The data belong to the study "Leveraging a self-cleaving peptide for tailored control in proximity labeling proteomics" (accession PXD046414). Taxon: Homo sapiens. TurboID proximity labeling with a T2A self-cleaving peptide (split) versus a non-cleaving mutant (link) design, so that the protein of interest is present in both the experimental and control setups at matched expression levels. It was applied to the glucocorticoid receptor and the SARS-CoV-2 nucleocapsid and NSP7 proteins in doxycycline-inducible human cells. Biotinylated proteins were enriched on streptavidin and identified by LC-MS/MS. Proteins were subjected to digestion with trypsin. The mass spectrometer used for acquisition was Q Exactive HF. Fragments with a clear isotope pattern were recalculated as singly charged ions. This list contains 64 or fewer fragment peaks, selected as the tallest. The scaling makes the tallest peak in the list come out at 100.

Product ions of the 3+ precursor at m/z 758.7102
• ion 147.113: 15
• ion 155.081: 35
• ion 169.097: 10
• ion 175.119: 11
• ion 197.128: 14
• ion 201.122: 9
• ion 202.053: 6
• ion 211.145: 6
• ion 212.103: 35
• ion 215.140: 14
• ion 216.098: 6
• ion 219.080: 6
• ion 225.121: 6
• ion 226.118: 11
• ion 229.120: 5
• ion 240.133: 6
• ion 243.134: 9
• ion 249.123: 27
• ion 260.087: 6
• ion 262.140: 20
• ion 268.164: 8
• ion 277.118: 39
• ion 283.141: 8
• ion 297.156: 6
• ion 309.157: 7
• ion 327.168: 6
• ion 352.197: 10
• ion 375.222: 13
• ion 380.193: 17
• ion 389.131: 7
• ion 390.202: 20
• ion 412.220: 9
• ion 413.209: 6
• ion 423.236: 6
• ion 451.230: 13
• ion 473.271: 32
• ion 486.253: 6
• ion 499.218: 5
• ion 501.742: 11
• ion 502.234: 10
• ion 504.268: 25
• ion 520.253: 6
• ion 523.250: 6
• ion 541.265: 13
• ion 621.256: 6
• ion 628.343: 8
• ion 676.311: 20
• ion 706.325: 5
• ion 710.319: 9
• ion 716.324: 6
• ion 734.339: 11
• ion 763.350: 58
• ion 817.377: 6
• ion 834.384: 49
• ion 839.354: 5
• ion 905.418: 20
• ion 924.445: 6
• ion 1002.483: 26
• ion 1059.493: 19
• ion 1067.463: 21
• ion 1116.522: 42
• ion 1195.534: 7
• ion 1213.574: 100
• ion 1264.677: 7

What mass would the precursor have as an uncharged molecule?
2273.109 Da. Working: subtract the proton mass 1.00728 from the m/z, then multiply by 3.

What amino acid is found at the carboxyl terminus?
Lysine, written K.

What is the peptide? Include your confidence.
1) FELESGALTLPGGPAASGDELDK	confident

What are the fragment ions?
- 147.113: y1+
- 155.081: PG internal
- 169.097: PA internal
- 197.128: LT-H2O internal
- 201.122: LD-CO internal
- 211.145: LP internal
- 212.103: PGG internal
- 215.140: LT internal
- 216.098: SGA internal
- 225.121: EL-H2O internal
- 226.118: GPA internal
- 229.120: LD internal
- 240.133: PAA internal
- 243.134: EL internal
- 249.123: a2+
- 260.087: SGD internal
- 262.140: y2+
- 268.164: LPG internal
- 277.118: b2+
- 283.141: GGPA internal
- 297.156: GPAA internal
- 309.157: PGGP internal
- 327.168: PAAS internal
- 375.222: y3+
- 380.193: PGGPA internal
- 389.131: SGDE internal
- 390.202: b3+
- 451.230: PGGPAA internal
- 486.253: y4-H2O+
- 499.218: PAASGD internal
- 501.742: y10++
- 504.268: y4+
- 676.311: y6+
- 716.324: b7-H2O+
- 734.339: b7+
- 763.350: y7+
- 834.384: y8+
- 905.418: y9+
- 1002.483: y10+
- 1059.493: y11+
- 1116.522: y12+
- 1213.574: y13+